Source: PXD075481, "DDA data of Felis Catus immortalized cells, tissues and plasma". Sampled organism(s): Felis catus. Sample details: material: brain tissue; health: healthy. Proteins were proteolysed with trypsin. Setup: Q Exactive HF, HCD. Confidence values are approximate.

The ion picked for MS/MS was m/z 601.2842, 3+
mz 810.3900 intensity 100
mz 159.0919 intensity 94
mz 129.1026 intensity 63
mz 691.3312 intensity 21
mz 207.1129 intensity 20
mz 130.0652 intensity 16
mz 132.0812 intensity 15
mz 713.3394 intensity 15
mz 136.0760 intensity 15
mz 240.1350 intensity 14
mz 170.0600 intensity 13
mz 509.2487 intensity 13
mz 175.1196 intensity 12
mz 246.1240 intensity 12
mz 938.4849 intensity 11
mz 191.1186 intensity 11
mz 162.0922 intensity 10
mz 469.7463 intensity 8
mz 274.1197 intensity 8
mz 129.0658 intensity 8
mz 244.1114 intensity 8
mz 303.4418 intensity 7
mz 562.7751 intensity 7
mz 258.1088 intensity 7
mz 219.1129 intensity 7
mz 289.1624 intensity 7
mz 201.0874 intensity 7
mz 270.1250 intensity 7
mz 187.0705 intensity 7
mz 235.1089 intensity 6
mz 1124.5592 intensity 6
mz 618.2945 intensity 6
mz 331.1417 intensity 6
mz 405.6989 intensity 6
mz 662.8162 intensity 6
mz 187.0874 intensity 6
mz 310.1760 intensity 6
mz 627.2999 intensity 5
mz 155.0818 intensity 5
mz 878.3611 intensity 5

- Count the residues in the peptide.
  17 amino acid residues.

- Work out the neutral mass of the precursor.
  In daltons, 1800.831, from (m/z − 1.00728) × 3.

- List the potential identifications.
  FSWGAEGQ[Deamidated]KPGFGYGGR
Match confidence: fairly confident, 95%

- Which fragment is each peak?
  y1 at 175.1196, y3 at 289.1624, y5 at 509.2487, y7 at 713.3394, y8 at 810.3900, y8++ at 405.6989, y9 at 938.4849, y9++ at 469.7463, y11 at 1124.5592, y11++ at 562.7751, y12++ at 627.2999, y13++ at 662.8162, y14++ at 691.3312, b2 at 235.1089, y12-H2O++ at 618.2945, a2 at 207.1129, internal GA at 129.0658, internal PG at 155.0818, internal EG at 187.0705, internal AE at 201.0874, internal SW-CO at 246.1240, internal GAE at 258.1088, internal SW at 274.1197, internal SWG at 331.1417, imm Y at 136.0760, imm W at 159.0919

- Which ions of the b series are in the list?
  b2.

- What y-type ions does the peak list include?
  y1, y3, y5, y7, y8, y9, y11, y12, y13 and y14.

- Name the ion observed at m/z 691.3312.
  mz=691.3312; ion=y14++; description=the last 14 residues (GAEGQKPGFGYGGR), charge 2+

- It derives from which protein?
  Myelin basic protein (MBP, A0ABI7VTS4), residues 436 to 452.